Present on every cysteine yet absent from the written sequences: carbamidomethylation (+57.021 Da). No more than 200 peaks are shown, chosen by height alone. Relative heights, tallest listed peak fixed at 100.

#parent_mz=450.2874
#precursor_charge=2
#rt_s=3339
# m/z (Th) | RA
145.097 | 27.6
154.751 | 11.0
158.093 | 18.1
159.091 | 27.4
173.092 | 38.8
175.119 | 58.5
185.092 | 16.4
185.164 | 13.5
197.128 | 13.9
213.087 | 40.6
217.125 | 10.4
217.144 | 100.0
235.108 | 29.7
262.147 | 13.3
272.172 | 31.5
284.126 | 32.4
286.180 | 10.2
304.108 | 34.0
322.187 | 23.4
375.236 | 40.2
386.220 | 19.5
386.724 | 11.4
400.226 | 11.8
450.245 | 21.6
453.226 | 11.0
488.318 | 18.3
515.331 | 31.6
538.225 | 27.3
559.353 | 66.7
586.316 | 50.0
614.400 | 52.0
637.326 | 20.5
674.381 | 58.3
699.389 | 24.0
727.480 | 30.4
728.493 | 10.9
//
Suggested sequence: TAIVNILR (confidence 0.95)
PTMs: none; Chemical formula: C40H74N12O11; Monoisotopic mass: 898.5600 Da; Precursor error: +0.3 ppm; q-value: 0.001; Protein: Poly(ADP-ribose) polymerase family member 9 (PARP9, F6R6Y8); Protein positions: 216-223; Protein's organism: Bos taurus; Stretches of unproven order: T1-A2, N5-L7
Annotated peaks:
  175.119 y1 +R
  515.331 y4 +NIL
  614.400 y5 +V
  727.480 y6 +I
  173.092 b2 +TA
  286.180 b3 +I
  158.093 y1-NH3
  145.097 a2

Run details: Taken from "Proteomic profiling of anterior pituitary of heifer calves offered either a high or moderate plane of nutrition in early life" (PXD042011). Sample origin: Bos taurus. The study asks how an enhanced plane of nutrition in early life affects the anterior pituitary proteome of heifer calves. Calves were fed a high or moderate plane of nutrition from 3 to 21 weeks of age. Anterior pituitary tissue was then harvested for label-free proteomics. Sample conditions: material: anterior pituitary; treatment: high plane of nutrition; time: 21 weeks of age. Digest: trypsin. The spectra come from Q Exactive HF, and fragmentation was by HCD.